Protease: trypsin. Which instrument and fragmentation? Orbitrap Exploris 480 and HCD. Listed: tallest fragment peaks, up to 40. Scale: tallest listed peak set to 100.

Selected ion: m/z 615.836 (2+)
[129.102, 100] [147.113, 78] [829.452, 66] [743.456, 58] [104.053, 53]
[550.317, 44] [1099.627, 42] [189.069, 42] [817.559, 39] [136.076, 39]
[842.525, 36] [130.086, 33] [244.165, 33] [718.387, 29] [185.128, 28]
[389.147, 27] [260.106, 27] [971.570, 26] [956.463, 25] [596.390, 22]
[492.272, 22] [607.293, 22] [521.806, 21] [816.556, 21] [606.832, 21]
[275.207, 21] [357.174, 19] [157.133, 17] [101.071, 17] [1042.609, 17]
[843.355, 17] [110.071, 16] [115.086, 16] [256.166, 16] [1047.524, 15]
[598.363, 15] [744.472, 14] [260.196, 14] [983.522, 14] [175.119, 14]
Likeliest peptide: MGAEVFHALKK (prob. 99%)
Molecular formula: C56H91N15O14S | Calculated mass: 1229.6591 Da | Cleavages seen: 8 of 10 | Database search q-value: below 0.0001 | Observed mass: 1229.657 Da | Order not fixed by the main ion series: H7-L9
What each peak is: imm. M (104.05), imm. H (110.07), y1-H2O (129.10), y1-NH3 (130.09), y1 (147.11), internal AL-CO (157.13), internal AL (185.13), b2 (189.07), b3 (260.11), y2 (275.21), internal GAEV (357.17), b4 (389.15), y9^2+ (521.81), y10^2+ (550.32), y5 (596.39), p-H2O^2+ (606.83), y6 (743.46), y7 (842.53), b9 (956.46), y8 (971.57), y9 (1042.61), y10 (1099.63)